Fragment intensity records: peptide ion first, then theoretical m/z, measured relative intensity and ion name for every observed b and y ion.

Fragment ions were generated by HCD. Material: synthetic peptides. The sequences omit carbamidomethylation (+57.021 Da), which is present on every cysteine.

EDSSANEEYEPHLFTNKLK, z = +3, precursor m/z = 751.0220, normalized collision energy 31
147.11 30 y1
245.08 52 b2
260.20 33 y2
332.11 17 b3
388.29 7 y3
490.18 7 b5
500.80 20 y8(2+)
502.33 10 y4
549.33 100 y9(2+)
603.38 22 y5
613.85 19 y10(2+)
695.38 46 y11(2+)
750.45 40 y6
759.90 65 y12(2+)
824.42 63 y13(2+)
863.53 24 y7
881.44 92 y14(2+)
916.96 53 y15(2+)
960.48 37 y16(2+)
1000.59 9 y8
1003.99 41 y17(2+)
1061.51 7 y18(2+)
1097.65 92 y9
1226.69 17 y10
1389.75 16 y11
1518.80 5 y12

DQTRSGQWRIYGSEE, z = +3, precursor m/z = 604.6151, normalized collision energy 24
148.06 46 y1
244.09 3 b2
277.10 3 y2
364.14 1 y3
421.16 2 y4
558.27 5 b9(2+)
584.22 2 y5
614.81 6 b10(2+)
696.34 17 b11(2+)
724.86 18 b12(2+)
768.37 43 b13(2+)
784.88 5 y13(2+)
832.89 100 b14(2+)

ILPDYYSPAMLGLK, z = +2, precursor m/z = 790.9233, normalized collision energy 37
147.11 16 y1
227.18 13 b2
260.20 7 y2
317.22 39 y3
365.22 2 y7(2+)
430.30 41 y4
561.34 27 y5
602.32 1 b5
632.38 9 y6
677.84 3 y12(2+)
729.43 100 y7
816.46 76 y8
979.53 40 y9
1142.59 30 y10
1257.62 27 y11
1354.67 11 y12

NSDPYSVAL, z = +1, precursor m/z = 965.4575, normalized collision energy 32
202.08 100 b2
203.14 23 y2
317.11 80 b3
414.16 59 b4
577.23 17 b5
649.36 41 y6
664.26 47 b6
763.33 45 b7
834.36 12 b8